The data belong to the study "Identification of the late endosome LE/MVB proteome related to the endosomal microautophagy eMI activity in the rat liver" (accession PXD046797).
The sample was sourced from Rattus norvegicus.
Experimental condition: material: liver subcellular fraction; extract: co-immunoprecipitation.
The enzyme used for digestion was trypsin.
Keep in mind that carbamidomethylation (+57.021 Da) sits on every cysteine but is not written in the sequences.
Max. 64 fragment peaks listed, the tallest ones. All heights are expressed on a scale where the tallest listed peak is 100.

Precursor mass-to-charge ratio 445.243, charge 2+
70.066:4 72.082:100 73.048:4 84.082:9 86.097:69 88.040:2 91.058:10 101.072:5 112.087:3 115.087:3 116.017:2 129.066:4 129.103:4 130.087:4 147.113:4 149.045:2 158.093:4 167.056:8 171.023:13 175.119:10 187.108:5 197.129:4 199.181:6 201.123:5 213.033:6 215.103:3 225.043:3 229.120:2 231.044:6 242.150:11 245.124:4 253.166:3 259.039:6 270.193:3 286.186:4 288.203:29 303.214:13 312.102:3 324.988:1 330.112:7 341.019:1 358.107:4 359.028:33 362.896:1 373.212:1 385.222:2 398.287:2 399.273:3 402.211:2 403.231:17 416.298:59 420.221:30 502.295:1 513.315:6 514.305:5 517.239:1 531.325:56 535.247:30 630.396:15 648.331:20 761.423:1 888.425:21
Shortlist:
1. GALLDGTSR [very high, 99%]
Formula: C36H64N12O14
Monoisotopic mass: 888.4665 Da
Intensity explained: 28%
What each peak is:
ion	m/z
y1	175.119
y4	420.221
y5	535.247
y6	648.331
y7	761.423
b2	129.066
b3	242.150
y1-NH3	158.093
y2-NH3	245.124
y4-H2O	402.211
y5-H2O	517.239
a2	101.072
immonium L/I	86.097
immonium D	88.040
immonium R-NH3	112.087